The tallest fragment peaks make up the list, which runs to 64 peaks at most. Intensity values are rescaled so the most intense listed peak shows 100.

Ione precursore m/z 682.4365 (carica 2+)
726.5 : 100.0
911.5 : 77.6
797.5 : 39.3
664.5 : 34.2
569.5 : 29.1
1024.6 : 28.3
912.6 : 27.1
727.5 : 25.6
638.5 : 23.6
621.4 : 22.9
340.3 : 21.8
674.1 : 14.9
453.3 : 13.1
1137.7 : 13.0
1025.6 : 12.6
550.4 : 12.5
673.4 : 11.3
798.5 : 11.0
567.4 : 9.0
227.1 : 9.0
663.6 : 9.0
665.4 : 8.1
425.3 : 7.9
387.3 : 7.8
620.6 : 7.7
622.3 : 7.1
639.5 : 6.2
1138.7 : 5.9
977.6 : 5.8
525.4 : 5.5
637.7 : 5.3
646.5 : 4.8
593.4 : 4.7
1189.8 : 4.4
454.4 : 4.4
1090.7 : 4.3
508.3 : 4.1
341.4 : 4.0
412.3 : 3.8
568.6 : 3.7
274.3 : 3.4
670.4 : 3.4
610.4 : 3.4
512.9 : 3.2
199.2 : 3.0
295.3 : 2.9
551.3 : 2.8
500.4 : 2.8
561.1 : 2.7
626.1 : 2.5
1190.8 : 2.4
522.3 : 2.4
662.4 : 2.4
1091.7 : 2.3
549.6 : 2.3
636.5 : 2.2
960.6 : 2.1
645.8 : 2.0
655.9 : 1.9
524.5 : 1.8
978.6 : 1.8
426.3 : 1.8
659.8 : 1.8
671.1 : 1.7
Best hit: LLLLNAPEIIVR - 99%
Modifications: none
Chemical formula: C64H114N16O16
Calculated mass: 1362.8599 Da
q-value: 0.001
Protein match: DNA-directed RNA polymerase subunit beta' (rpoC, O51349)
Position in protein: 271-282
Neutral mass: 1362.858 Da
Annotated peaks:
726.5 : 100.0 "y6"
911.5 : 77.6 "y8"
797.5 : 39.3 "y7"
664.5 : 34.2 "?"
569.5 : 29.1 "y10(2+)"
1024.6 : 28.3 "y9"
912.6 : 27.1 "y8 iso1"
727.5 : 25.6 "y6 iso1"
638.5 : 23.6 "b6"
621.4 : 22.9 "b6-17"
340.3 : 21.8 "b3"
674.1 : 14.9 "?"
453.3 : 13.1 "b4"
1137.7 : 13.0 "y10"
1025.6 : 12.6 "y9 iso1"
550.4 : 12.5 "b5-17"
673.4 : 11.3 "p-18(2+)"
798.5 : 11.0 "y7 iso1"
567.4 : 9.0 "b5"
227.1 : 9.0 "b2"
663.6 : 9.0 "?"
665.4 : 8.1 "?"
425.3 : 7.9 "a4"
387.3 : 7.8 "y3"
620.6 : 7.7 "b6-18"
622.3 : 7.1 "b6-17 iso1"
639.5 : 6.2 "b6 iso1"
1138.7 : 5.9 "y10 iso1"
977.6 : 5.8 "b9"
525.4 : 5.5 "?"
637.7 : 5.3 "?"
646.5 : 4.8 "?"
593.4 : 4.7 "?"
1189.8 : 4.4 "b11"
454.4 : 4.4 "b4 iso1"
1090.7 : 4.3 "b10"
508.3 : 4.1 "?"
341.4 : 4.0 "?"
412.3 : 3.8 "?"
568.6 : 3.7 "b5 iso1"
274.3 : 3.4 "y2"
670.4 : 3.4 "?"
610.4 : 3.4 "a6"
512.9 : 3.2 "y9(2+)"
199.2 : 3.0 "a2"
295.3 : 2.9 "?"
551.3 : 2.8 "b5-17 iso1"
500.4 : 2.8 "y4"
561.1 : 2.7 "?"
626.1 : 2.5 "y11(2+)"
1190.8 : 2.4 "b11 iso1"
522.3 : 2.4 "?"
662.4 : 2.4 "?"
1091.7 : 2.3 "b10 iso1"
549.6 : 2.3 "?"
636.5 : 2.2 "?"
960.6 : 2.1 "b9-17"
645.8 : 2.0 "?"
655.9 : 1.9 "?"
524.5 : 1.8 "?"
978.6 : 1.8 "b9 iso1"
426.3 : 1.8 "?"
659.8 : 1.8 "?"
671.1 : 1.7 "?"

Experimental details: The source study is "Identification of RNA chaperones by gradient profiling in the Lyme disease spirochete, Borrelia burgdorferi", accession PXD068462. Biological source: Borreliella burgdorferi. Conditions of this sample: run type: fraction series; strain: B31-5A4; material: cell lysate; medium: BSK-II medium; extract: glycerol gradient 10-40% fraction; fraction: fraction 7. Protein cleavage by trypsin. MS instrument: LTQ Orbitrap Velos | fragmentation: CID. The fragment scans are low resolution (about ±0.5 m/z).